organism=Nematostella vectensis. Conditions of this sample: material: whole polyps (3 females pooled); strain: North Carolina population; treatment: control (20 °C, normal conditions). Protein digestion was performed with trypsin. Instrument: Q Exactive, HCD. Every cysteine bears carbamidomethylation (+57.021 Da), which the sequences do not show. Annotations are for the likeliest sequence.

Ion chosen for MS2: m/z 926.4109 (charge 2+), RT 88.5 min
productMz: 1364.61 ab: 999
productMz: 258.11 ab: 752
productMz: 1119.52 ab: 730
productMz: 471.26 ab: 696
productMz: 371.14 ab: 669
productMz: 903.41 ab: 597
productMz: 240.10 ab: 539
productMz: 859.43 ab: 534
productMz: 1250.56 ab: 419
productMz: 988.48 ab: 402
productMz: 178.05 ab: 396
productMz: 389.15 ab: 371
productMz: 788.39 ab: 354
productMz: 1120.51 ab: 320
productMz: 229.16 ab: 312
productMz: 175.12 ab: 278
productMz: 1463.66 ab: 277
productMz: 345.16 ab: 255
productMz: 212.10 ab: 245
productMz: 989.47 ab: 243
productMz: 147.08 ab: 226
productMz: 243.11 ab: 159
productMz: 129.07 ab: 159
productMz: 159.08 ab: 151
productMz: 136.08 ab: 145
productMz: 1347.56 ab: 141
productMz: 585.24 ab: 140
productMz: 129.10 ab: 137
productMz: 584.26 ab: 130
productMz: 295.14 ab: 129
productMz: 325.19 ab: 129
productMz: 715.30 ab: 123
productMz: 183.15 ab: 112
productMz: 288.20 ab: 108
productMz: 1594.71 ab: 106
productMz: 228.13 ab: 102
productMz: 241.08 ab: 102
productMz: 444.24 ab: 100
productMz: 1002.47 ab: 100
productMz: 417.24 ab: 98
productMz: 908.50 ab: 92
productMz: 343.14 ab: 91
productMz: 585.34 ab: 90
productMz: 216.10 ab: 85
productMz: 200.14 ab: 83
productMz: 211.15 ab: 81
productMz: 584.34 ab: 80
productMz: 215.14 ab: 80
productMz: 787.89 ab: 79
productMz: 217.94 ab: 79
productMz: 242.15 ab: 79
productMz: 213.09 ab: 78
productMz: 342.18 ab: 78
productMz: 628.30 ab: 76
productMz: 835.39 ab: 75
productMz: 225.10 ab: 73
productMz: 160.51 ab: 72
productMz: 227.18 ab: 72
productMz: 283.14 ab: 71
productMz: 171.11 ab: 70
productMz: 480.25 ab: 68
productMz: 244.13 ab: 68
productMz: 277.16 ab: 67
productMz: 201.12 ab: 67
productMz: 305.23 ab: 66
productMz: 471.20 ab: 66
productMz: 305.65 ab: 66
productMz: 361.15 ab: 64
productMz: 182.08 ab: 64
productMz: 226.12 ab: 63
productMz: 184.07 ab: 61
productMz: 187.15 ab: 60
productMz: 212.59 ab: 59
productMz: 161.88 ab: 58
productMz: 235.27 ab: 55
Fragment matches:
175.12 y1
288.20 y2
417.24 y3
788.39 y6
859.43 y7
988.48 y8
1119.52 y9
1250.56 y10
1364.61 y11
1463.66 y12
1594.71 y13
258.11 b2
389.15 b3
1347.56 y11-NH3
240.10 b2-H2O
241.08 b2-NH3
371.14 b3-H2O
584.26 b5-H2O
585.24 b5-NH3
715.30 b6-H2O
361.15 a3
243.11 int. NQ
345.16 int. MVN
Sequence: EQMVNMMEANQEELR
ID confidence: 0.99
Elemental formula: C73H122N22O28S3 | Monoisotopic mass: 1850.7961 Da | Precursor mass error: +6.0 ppm | Explained intensity: 53% | Cleavages seen: 11 of 14 | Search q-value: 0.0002 | Protein match: Guanylate-binding protein (NEMVEDRAFT_v1g200212, A7RPM0) | Location: 514-528 | Organism: Nematostella vectensis | Neutral mass: 1850.807 Da